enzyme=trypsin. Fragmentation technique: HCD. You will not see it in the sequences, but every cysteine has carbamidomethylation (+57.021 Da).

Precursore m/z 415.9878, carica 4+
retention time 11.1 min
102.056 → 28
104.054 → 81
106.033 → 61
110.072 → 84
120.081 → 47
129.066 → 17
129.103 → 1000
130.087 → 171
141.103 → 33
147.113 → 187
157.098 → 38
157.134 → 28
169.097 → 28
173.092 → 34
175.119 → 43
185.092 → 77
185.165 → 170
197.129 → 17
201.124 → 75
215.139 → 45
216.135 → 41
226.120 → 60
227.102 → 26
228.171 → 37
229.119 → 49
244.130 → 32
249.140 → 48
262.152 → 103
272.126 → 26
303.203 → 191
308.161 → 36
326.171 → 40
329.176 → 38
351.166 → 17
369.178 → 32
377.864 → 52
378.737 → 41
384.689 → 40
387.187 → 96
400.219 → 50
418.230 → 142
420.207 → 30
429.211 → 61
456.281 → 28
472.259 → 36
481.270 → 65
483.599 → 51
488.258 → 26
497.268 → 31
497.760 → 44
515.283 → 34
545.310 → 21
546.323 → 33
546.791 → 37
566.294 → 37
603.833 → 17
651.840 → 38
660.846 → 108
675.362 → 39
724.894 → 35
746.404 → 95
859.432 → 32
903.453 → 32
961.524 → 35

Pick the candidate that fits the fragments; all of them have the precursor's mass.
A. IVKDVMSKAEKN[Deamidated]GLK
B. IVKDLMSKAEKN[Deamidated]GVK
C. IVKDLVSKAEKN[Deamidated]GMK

B; IVKDLMSKAEKN[Deamidated]GVK. Ion matches (b and y): 5 for A, 13 for B and 6 for C.

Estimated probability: 0.99
Labelled peaks: {"129.103": "y1-H2O+", "303.203": "y3+", "147.113": "y1+", "130.087": "y1-NH3+", "185.165": "a2+", "418.230": "y4+", "660.846": "y12++", "746.404": "y7+", "104.054": "Imm-M", "481.270": "y9++", "483.599": "y13+++", "400.219": "y4-H2O+", "675.362": "y6+", "651.840": "y12-H2O++", "228.171": "y2-H2O+", "546.791": "y10++", "961.524": "y9+", "724.894": "y13++", "546.323": "y5+", "102.056": "Imm-E", "456.281": "b4+", "488.258": "int. KDLM", "272.126": "int. N[Deamidated]GV"}